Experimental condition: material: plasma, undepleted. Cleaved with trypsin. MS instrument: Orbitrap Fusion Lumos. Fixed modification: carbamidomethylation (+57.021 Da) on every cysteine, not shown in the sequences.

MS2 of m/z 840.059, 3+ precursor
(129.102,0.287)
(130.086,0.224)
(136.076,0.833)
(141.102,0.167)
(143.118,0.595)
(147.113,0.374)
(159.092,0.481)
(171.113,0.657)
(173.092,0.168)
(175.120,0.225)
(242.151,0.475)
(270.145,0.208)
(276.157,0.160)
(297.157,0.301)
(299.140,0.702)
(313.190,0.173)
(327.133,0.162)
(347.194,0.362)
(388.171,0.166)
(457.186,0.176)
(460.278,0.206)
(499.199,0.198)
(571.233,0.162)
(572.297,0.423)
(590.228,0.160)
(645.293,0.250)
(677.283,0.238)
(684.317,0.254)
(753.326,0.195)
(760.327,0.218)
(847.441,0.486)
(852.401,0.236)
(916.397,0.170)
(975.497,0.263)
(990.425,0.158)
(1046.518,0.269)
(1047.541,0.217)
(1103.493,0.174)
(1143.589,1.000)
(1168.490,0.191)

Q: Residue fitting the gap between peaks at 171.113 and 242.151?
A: Gap of 71.038 observed, consistent with residue mass 71.037 for alanine (A).

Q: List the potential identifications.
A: AVAATDCAAQEATDPAQCNLLAEK
Probability correct: 99%
Other candidates: nothing close

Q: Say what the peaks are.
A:
1143.589 y10
171.113 b2
143.118 a2
847.441 y7
242.151 b3
572.297 y10++
147.113 y1
347.194 y3
297.157 internal PAQ
129.102 y1-H2O
975.497 y8
684.317 internal PAQCNL
130.086 y1-NH3
760.327 b8
460.278 y4
457.186 internal PAQC
1103.493 y20++
313.190 b4
173.092 internal AT
571.233 internal PAQCN
276.157 y2

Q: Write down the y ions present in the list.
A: y1, y2, y3, y4, y7, y8, y10 and y20.

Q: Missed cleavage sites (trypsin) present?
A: None.